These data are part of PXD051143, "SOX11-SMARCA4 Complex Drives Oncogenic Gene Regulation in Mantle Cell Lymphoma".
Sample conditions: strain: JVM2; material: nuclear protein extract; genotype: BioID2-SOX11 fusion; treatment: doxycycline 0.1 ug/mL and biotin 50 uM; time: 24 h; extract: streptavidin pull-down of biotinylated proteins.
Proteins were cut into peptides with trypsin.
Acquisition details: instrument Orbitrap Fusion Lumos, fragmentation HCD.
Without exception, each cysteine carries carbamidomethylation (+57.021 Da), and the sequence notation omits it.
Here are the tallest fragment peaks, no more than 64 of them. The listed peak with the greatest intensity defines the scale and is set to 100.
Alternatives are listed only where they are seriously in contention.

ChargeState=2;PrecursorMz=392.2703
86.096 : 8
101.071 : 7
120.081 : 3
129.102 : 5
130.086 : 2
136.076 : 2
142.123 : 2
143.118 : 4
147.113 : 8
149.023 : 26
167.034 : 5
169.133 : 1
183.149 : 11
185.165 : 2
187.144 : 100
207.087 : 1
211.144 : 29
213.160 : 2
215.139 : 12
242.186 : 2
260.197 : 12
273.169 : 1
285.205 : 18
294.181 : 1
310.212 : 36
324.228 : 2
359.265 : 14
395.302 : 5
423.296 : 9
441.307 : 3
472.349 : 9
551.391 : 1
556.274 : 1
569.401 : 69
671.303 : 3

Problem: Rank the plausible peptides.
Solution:
1. TLPLVLK (very strong, 99%)

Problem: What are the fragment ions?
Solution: y1 (147.11); y2 (260.20); y3 (359.27); y4 (472.35); y5 (569.40); y5^2 (285.21); b2 (215.14); y1-H2O (129.10); y1-NH3 (130.09); y2-H2O (242.19); b3-H2O (294.18); a2 (187.14); internal-LP-CO (183.15); internal-LV-CO (185.17); internal-LP (211.14); internal-LV (213.16); internal-PLV (310.21); internal-LPL (324.23); internal-LPLV (423.30); Imm-L/I (86.10)

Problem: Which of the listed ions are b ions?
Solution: b2.

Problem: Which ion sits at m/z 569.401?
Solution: The peak at m/z 569.401 is y5: the last 5 residues (PLVLK), charge 1+.

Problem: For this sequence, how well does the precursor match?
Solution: Computed m/z 392.2706, giving -0.7 ppm error.

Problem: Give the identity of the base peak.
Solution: m/z 187.144 is labelled a2, which refers to the first 2 residues (TL), charge 1+, minus CO.